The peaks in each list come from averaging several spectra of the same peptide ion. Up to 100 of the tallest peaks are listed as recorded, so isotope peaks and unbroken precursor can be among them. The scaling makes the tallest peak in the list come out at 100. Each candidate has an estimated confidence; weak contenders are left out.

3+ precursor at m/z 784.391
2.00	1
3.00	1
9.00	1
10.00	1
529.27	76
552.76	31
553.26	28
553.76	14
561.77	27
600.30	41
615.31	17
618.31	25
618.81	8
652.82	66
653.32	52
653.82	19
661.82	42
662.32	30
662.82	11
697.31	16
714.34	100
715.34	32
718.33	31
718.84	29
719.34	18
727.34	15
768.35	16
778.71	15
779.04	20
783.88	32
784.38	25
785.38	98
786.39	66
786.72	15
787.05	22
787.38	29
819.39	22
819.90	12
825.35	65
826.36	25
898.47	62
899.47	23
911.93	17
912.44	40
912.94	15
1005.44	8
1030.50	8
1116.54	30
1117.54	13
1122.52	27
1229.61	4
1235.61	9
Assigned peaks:
y5 529.27
y6 600.30
y7 714.34
y9 898.47
y11 1116.54
y12 1229.61
y12++ 615.31
b7 697.31
b9 825.35
b12 1122.52
b12++ 561.77
b13 1235.61
b13++ 618.31
b14++ 661.82
b15++ 727.34
b17++ 819.39
b19++ 911.93
y8-NH3 768.35
b11-H2O 1005.44
b12-H2O++ 552.76
b14-H2O++ 652.82
b15-H2O++ 718.33
precursor-NH3+++ 778.71
precursor+++ 784.38
b12-H2O++ 13C 553.26
b12-H2O++ 13C2 553.76
b13++ 13C 618.81
b14-H2O++ 13C 653.32
b14-H2O++ 13C2 653.82
b14++ 13C 662.32
b14++ 13C2 662.82
y7 13C 715.34
b15-H2O++ 13C 718.84
b15-H2O++ 13C2 719.34
precursor-NH3+++ 13C 779.04
b17++ 13C 819.90
b9 13C 826.36
y9 13C 899.47
y11 13C 1117.54
Top hit: HGVTNMGGAPTVLSMLANAPAADR
Confidence: probable
Chemical formula: C98H163N31O32S2
Monoisotopic mass: 2350.1522 Da
Backbone bonds with an ion: 9 of 23

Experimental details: The sample comes from Zea mays. Fragmented by CID.